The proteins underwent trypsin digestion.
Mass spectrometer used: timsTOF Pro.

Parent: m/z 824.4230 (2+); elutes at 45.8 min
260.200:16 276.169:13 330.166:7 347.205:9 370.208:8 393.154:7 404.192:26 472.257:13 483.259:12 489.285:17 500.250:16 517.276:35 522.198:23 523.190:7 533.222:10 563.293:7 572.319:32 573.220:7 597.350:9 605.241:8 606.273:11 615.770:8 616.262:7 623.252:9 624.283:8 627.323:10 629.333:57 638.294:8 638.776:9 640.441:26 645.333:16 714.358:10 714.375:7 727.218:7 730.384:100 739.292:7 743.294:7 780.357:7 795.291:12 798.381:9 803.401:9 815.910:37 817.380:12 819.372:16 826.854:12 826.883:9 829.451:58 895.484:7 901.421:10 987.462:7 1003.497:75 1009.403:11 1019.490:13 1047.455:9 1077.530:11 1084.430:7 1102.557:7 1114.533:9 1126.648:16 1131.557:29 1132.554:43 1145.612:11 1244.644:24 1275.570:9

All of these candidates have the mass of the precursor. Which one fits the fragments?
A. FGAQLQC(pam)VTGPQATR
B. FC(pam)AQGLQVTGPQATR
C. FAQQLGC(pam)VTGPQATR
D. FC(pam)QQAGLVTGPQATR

Option A. b and y ions matched to peaks: 14 for A, 9 for B, 10 for C and 8 for D.

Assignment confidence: 99%
Ions assigned:
276.17 y(2) +TR
347.21 y(3) +A
572.32 y(5) +PQ
629.33 y(6) +G
730.38 y(7) +T
829.45 y(8) +V
1003.50 y(9) +C(pam)
1131.56 y(10) +Q
1244.64 y(11) +L
404.19 b(4)
517.28 b(5) +L
645.33 b(6) +Q
819.37 b(7) +C(pam)
1019.49 b(9) +VT
1114.53 y(10)-17
500.25 b(5)-17
627.32 b(6)-18
901.42 b(8)-17
815.91 precursor-17^2
370.21 int. QLQ